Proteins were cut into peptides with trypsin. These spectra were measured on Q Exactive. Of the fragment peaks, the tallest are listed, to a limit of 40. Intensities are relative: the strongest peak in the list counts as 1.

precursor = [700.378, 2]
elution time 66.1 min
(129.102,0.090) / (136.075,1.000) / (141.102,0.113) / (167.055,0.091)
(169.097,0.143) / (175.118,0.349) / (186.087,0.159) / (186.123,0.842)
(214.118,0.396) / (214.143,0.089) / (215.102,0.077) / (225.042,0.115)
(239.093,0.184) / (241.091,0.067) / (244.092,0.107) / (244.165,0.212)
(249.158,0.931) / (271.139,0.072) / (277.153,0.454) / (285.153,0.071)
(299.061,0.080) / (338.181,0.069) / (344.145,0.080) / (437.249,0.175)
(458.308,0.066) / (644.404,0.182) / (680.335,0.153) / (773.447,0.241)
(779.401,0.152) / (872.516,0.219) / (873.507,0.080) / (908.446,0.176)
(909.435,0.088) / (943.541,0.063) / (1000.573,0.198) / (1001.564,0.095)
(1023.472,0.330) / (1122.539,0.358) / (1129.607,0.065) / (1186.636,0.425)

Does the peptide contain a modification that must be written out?
None.

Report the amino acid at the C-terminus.
Arginine [R].

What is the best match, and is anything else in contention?
- NVGEGAVESVLAVR (99%)

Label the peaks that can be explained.
175.118 is y1 +R, 458.308 is y4 +LAV, 644.404 is y6 +SV, 773.447 is y7 +E, 872.516 is y8 +V, 943.541 is y9 +A, 1000.573 is y10 +G, 1129.607 is y11 +E, 1186.636 is y12 +G, 214.118 is b2 +NV, 271.139 is b3 +G, 186.123 is a2, 244.092 is int GEG
Another precursor seems to contribute: YLVDEVQDVYR/2 at m/z 699.85, with 277.153 is b2, 338.181 is y2, 437.249 is y3, 680.335 is y5, 779.401 is y6, 908.446 is y7, 1023.472 is y8, 1122.539 is y9